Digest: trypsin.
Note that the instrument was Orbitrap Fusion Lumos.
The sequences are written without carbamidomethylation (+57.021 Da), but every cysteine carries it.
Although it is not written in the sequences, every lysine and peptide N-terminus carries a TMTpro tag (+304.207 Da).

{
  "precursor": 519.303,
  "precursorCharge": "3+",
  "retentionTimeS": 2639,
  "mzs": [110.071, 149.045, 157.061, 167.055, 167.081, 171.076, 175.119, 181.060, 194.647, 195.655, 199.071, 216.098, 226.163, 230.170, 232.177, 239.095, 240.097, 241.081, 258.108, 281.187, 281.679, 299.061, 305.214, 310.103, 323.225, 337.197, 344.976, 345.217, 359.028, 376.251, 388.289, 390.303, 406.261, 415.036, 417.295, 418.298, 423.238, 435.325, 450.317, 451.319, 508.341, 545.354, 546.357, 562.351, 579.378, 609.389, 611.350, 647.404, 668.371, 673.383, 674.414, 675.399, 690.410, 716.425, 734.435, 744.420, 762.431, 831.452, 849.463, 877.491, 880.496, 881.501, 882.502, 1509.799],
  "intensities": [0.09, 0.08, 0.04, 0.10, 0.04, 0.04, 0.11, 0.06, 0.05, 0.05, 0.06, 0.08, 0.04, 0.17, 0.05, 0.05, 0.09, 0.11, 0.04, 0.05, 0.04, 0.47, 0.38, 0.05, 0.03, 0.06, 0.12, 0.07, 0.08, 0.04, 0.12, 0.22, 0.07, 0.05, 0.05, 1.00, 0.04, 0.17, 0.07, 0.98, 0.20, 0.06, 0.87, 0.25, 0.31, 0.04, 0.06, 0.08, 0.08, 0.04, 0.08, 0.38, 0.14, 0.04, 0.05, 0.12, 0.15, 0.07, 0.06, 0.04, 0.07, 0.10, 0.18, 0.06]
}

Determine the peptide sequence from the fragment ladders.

Given a precursor m/z of 519.303 and a charge of 3+, the neutral mass equals 1554.887 Da.

y series, read from the C-terminus, beginning at water plus a proton (19.018):
y1 451.319: +432.301 = K(+304.21)
y2 579.378: +128.059 = Q
y ion 881.501: +302.123 = an unread stretch
The whole peptide (MH+) lies 674.39 above the last y ion, matching an unread stretch

b series, reading in from the N-terminus, initial value a proton (1.007):
b1 418.298: +417.291 = L/I with the terminal +304.21
b2 546.357: +128.059 = Q
b3 675.399: +129.042 = E
b4 762.431: +87.032 = S
b5 849.463: +87.032 = S
Gap between the last b ion and the whole peptide (MH+, less water): 688.42 = an unread stretch

Between the cleavages of b 849.463 and y 579.378, by the precursor mass: 128.06 = Q

The spectrum is assigned to LQESSQQK, calculated mass 1554.886 Da. Caveat: nothing in these steps tells L from I.

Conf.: confident, 99%
Assigned peaks: internal SQ 216.098, y1^2 226.163, internal QE-H2O 240.097, internal QE 258.108, y2-NH3^2 281.679, tag ion 305.214, a1 390.303, b1 418.298, y1 451.319, b2 546.357, y2-NH3 562.351, y2 579.378, a3 647.404, b3 675.399, y3-NH3 690.410, a4 734.435, b4-H2O 744.420, b4 762.431, b5-H2O 831.452, b5 849.463, y5 881.501